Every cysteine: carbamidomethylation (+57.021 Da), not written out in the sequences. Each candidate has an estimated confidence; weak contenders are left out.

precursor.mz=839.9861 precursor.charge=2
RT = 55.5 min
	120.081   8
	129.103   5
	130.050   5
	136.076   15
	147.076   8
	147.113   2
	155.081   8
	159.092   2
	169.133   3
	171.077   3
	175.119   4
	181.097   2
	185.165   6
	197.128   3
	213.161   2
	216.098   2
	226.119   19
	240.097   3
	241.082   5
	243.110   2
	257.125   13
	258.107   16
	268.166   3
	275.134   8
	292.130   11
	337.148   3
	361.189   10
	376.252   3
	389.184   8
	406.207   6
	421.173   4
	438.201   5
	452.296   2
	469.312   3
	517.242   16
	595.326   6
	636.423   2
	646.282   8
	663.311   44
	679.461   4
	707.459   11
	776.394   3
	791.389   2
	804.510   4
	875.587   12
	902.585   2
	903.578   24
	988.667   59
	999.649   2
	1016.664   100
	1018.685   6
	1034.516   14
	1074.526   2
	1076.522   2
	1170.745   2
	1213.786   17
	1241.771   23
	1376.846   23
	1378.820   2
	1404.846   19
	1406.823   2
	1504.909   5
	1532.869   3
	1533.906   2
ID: RPGIIVAPVLPGAYQQ (confidence 0.99)
Chemical formula: C78H127N21O20
Monoisotopic mass: 1677.9566 Da
Error: +0.6 ppm
Bonds covered: 9 of 15
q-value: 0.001
From protein: Isoform 2 of Nebulette (NEBL, O76041-2)
Position in protein: 171-186
Organism: Homo sapiens
Termini: one end was not made by the enzyme
Peak assignments:
	120.081   8 [unassigned]
	129.103   5 [unassigned]
	130.050   5 [y1-NH3]
	136.076   15 [immonium Y]
	147.076   8 [y1]
	147.113   2 [unassigned]
	155.081   8 [PG internal]
	159.092   2 [unassigned]
	169.133   3 [PV-CO internal]
	171.077   3 [unassigned]
	175.119   4 [unassigned]
	181.097   2 [unassigned]
	185.165   6 [IV-CO internal]
	197.128   3 [PV internal]
	213.161   2 [IV internal]
	216.098   2 [unassigned]
	226.119   19 [PGA internal]
	240.097   3 [unassigned]
	241.082   5 [unassigned]
	243.110   2 [unassigned]
	257.125   13 [y2-H2O]
	258.107   16 [y2-NH3]
	268.166   3 [PGI internal]
	275.134   8 [y2]
	292.130   11 [YQ internal]
	337.148   3 [unassigned]
	361.189   10 [unassigned]
	376.252   3 [unassigned]
	389.184   8 [PGAY internal]
	406.207   6 [unassigned]
	421.173   4 [y3-NH3]
	438.201   5 [y3]
	452.296   2 [b9(2+)]
	469.312   3 [unassigned]
	517.242   16 [PGAYQ internal]
	595.326   6 [unassigned]
	636.423   2 [b6]
	646.282   8 [y6-NH3]
	663.311   44 [y6]
	679.461   4 [a7]
	707.459   11 [b7]
	776.394   3 [y7]
	791.389   2 [unassigned]
	804.510   4 [b8]
	875.587   12 [a9]
	902.585   2 [unassigned]
	903.578   24 [b9]
	988.667   59 [a10]
	999.649   2 [b10-NH3]
	1016.664   100 [b10]
	1018.685   6 [unassigned]
	1034.516   14 [unassigned]
	1074.526   2 [unassigned]
	1076.522   2 [unassigned]
	1170.745   2 [b12]
	1213.786   17 [a13]
	1241.771   23 [b13]
	1376.846   23 [a14]
	1378.820   2 [unassigned]
	1404.846   19 [b14]
	1406.823   2 [unassigned]
	1504.909   5 [a15]
	1532.869   3 [b15]
	1533.906   2 [unassigned]

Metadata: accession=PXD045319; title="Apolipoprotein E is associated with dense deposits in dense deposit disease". Organism: Homo sapiens. Digested with trypsin.